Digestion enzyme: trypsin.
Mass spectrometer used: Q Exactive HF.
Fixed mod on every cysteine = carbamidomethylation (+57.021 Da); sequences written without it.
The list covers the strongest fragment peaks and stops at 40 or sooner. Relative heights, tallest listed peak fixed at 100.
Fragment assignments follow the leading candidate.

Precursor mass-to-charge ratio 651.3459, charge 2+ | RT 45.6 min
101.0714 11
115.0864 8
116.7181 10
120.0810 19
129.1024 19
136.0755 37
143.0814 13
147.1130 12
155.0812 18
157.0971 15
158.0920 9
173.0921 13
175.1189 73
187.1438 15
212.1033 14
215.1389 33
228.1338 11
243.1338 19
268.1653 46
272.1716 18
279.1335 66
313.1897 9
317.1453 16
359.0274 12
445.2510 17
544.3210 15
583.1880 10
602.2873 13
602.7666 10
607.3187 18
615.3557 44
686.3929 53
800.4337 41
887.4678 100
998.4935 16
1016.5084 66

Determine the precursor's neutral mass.
Applying (m/z − 1.00728) × 2 yields 1300.677 Da.

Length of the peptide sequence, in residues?
Its length is 13 residues.

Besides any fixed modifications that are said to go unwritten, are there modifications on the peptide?
No, none.

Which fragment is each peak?
175.1189  y1 +R
445.2510  y4 +QAA
544.3210  y5 +V
615.3557  y6 +A
686.3929  y7 +A
800.4337  y8 +N
887.4678  y9 +S
1016.5084  y10 +E
173.0921  b2 +AT
158.0920  y1-NH3
998.4935  y10-H2O
155.0812  b2-H2O
268.1653  b3-H2O
115.0864  internal AA-CO
143.0814  internal AA
187.1438  internal TL-CO
215.1389  internal TL
228.1338  internal VQ
243.1338  internal LE
101.0714  immonium Q

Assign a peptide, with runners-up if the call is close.
1. ATLESNAAVQAAR, probability 99%

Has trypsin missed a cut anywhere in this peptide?
No site was missed.

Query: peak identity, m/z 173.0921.
m/z 173.0921 is assigned as b2, that is, the first 2 residues (AT), charge 1+.

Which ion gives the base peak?
It is y9 at m/z 887.4678: the last 9 residues (SNAAVQAAR), charge 1+.